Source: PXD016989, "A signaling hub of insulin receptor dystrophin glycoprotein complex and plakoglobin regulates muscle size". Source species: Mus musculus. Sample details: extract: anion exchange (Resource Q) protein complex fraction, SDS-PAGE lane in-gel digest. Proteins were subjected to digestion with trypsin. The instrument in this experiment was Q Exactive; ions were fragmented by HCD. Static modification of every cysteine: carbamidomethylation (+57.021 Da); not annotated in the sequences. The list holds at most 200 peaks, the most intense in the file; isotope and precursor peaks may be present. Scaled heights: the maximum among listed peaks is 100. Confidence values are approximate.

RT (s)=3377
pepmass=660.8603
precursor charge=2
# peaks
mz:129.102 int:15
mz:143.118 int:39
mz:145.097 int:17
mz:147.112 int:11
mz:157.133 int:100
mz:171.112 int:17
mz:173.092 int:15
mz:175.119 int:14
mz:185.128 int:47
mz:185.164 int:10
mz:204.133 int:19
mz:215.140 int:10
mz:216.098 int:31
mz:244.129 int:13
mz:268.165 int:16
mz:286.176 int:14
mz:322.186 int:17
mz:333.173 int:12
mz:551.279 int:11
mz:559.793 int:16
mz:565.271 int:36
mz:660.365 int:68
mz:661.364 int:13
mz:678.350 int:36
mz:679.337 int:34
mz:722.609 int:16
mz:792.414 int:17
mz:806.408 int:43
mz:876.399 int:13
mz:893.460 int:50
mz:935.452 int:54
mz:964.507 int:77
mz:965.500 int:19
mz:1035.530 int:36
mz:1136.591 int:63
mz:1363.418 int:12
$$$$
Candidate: AITAATLQFAEGK
Assignment confidence: almost certain, 99%
Also possible: -
Formula: C59H97N15O19
Precursor mass error: -1.9 ppm
Bonds covered: 10 of 12
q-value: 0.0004
Source protein: Spectrin beta chain, erythrocytic (Sptb, P15508)
Location: 578-590
Species: Mus musculus
Measured neutral mass: 1319.706 Da
Order not fixed by the main ion series: A1-I2, F9-A10
Assigned peaks: 157.133 -> a2, 964.507 -> y9, 1136.591 -> y11, 893.460 -> y8, 185.128 -> b2, 1035.530 -> y10, 679.337 -> y6, 204.133 -> y2, 792.414 -> y7, 145.097 -> int. TA-CO, 268.165 -> b3-H2O, 559.793 -> y11-H2O 2+, 173.092 -> int. TA, 129.102 -> y1-H2O, 286.176 -> b3, 244.129 -> int. TAA, 333.173 -> y3, 551.279 -> y5, 147.112 -> y1, 215.140 -> int. IT
Looks chimeric with: GLSQEQLNEFR [z=2] - 171.112 -> b2, 175.119 -> y1, 322.186 -> y2, 565.271 -> y4, 678.350 -> y5, 806.408 -> y6, 935.452 -> y7